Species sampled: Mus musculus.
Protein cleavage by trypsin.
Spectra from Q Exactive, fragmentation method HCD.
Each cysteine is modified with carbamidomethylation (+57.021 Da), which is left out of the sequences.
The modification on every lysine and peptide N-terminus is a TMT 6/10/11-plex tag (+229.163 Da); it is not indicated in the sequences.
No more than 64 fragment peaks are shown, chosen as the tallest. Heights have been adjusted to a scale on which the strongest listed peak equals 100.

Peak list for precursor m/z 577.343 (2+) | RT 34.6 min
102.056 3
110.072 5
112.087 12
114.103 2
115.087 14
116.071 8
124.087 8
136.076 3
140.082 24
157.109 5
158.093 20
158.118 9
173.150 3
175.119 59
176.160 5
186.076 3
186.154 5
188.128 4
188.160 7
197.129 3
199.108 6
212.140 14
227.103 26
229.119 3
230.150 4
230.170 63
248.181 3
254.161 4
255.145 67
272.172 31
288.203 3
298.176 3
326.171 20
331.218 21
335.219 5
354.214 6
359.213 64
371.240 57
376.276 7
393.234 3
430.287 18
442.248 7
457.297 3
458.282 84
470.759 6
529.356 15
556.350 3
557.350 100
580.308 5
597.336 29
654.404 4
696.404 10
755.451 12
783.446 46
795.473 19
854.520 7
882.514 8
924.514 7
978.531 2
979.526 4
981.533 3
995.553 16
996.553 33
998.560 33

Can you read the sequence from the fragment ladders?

The precursor, m/z 577.343 with charge state 2+, has neutral mass 1152.671 Da.

Reading from the C-terminal end, the y series starts at water plus a proton (19.018):
y1 175.119: +156.101 = R
y2 272.172: +97.053 = P
y3 371.240: +99.068 = V
y5 597.336: +226.096 = a gap (could be E + P, in either order)
y6 696.404: +99.068 = V
y7 795.473: +99.069 = V
Beyond the last y ion, up to the whole peptide (MH+): 358.21 = E with the terminal +229.16

b series, read from the N-terminus, starting from a proton (1.007):
b1 359.213: +358.206 = E with the terminal +229.16
b2 458.282: +99.069 = V
b3 557.350: +99.068 = V
b4 654.404: +97.054 = P
b5 783.446: +129.042 = E
b6 882.514: +99.068 = V
The gap from the last b ion to the whole peptide (MH+, less water) is 253.15, which corresponds to a gap (could be P + R, in either order)

matched_peptide = EVVPEVPR; calculated_mass = 1152.671 Da.

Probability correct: 99%
Peak labels:
y1: 175.119
y2: 272.172
y3: 371.240
y5: 597.336
y6: 696.404
y7: 795.473
b1: 359.213
b2: 458.282
b3: 557.350
b4: 654.404
b5: 783.446
b6: 882.514
y1-H2O: 157.109
y1-NH3: 158.093
y2-H2O: 254.161
y2-NH3: 255.145
y3-NH3: 354.214
y5-NH3: 580.308
a1: 331.218
a2: 430.287
a3: 529.356
a5: 755.451
a6: 854.520
VP internal: 197.129
PE-CO internal: 199.108
PE internal: 227.103
EV internal: 229.119
VPE internal: 326.171
immonium E: 102.056
immonium R-NH3: 112.087
tag ion: 230.170